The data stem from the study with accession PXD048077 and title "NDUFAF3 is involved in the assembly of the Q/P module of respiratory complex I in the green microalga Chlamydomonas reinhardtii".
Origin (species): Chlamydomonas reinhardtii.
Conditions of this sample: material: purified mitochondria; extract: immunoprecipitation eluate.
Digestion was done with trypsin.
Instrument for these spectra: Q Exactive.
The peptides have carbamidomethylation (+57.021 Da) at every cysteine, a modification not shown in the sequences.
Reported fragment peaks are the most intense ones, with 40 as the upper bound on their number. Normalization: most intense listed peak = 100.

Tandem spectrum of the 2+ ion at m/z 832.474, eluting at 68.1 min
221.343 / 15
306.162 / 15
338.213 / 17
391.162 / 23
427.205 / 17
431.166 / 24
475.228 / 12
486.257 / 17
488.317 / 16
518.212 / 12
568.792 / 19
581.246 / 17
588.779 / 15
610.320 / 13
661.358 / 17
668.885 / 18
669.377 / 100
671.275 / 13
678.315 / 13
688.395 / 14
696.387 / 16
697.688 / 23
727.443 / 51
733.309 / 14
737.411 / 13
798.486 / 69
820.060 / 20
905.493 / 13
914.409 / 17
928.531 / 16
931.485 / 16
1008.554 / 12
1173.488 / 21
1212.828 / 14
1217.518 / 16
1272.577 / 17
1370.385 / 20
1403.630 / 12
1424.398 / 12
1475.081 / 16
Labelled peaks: 727.443: y7, 798.486: y8, 668.885: y13(2+), 737.411: b7
Peptide call: DLVPQLAEAPVLVSGR (good, 90%)
Intensity explained: 18%
Protein's organism: Chlamydomonas reinhardtii